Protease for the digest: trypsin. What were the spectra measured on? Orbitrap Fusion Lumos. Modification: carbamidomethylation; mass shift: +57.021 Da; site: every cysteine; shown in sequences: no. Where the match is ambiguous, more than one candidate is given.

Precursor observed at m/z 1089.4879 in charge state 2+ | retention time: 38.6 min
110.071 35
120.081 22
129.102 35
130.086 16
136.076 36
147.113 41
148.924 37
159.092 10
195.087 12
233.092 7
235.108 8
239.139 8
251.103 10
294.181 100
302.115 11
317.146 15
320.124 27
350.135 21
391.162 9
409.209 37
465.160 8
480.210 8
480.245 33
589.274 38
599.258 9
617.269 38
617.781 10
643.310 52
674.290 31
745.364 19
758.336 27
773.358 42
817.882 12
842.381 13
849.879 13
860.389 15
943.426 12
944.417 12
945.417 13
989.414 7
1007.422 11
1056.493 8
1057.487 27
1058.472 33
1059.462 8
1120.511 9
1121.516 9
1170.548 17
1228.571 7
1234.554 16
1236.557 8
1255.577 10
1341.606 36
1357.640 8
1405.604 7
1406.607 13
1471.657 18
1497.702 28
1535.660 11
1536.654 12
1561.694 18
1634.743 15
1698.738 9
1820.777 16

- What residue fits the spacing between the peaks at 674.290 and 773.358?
  Between the peaks lies a gap of 99.068, matching valine (V), for which the residue mass is 99.068.

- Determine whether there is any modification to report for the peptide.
  Yes. Reportable: oxidation on M10.

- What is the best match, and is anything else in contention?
  YSSAAHGVSM[+15.9949]LNWDYADFK
Match probability: 99%

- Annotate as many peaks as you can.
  {"110.07": "Imm-H", "120.08": "Imm-F", "129.10": "y1-H2O", "130.09": "y1-NH3", "136.08": "Imm-Y", "147.11": "y1", "159.09": "Imm-W", "195.09": "HG internal", "233.09": "b2-H2O", "235.11": "YA internal", "251.10": "b2", "294.18": "y2", "302.12": "WD internal", "317.15": "SSAA internal", "320.12": "b3-H2O", "350.14": "DYA internal", "391.16": "b4-H2O", "409.21": "y3", "465.16": "DYAD internal", "480.21": "b5", "480.25": "y4", "589.27": "a6", "599.26": "b6-H2O", "617.27": "b6", "617.78": "b12++", "643.31": "y5", "674.29": "b7", "745.36": "a8", "758.34": "y6", "773.36": "b8", "842.38": "b9-H2O", "860.39": "b9", "943.43": "b10-CH4SO", "944.42": "y7", "945.42": "y7 M+1", "989.41": "b10-H2O", "1007.42": "b10", "1057.49": "parent-CH4SO++", "1120.51": "b11", "1121.52": "b11 M+1", "1170.55": "b12-CH4SO", "1234.55": "b12", "1341.61": "y11-CH4SO", "1405.60": "y11", "1471.66": "b14-CH4SO", "1497.70": "y13-CH4SO", "1535.66": "b14", "1536.65": "b14 M+1", "1561.69": "y13", "1698.74": "b15"}

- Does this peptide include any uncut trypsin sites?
  Missed sites: 0.

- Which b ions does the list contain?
  b2, b5, b6, b7, b8, b9, b10, b11, b12, b14 and b15.